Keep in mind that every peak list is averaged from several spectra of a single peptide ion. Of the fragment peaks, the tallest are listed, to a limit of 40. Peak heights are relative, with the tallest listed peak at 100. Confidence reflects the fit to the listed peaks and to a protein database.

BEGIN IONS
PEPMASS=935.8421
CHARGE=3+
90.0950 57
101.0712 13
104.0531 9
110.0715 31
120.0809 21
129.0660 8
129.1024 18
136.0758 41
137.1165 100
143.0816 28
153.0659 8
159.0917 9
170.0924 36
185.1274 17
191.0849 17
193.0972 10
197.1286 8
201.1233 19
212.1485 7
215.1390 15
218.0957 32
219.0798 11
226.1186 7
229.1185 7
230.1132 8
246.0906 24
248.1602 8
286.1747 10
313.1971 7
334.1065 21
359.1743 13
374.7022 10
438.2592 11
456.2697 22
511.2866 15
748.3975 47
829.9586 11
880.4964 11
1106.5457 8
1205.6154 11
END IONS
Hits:
  GYKVVSGGTDNHLFLVDLVDK[Label:13C(6)15N(2)]NLTGK[Label:13C(6)15N(2)] (confidence 60%)
  other (confidence 40%)
Ion assignments: 110.0715 is immonium H, 120.0809 is immonium F, 136.0758 is immonium Y, 137.1165 is y_1-H2O, 193.0972 is a_2, 212.1485 is y_2, 286.1747 is internal VVS, 313.1971 is y_3, 374.7022 is b_8++, 748.3975 is b_8

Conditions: The biological material was derived from Escherichia coli. Fragment ions were generated by HCD.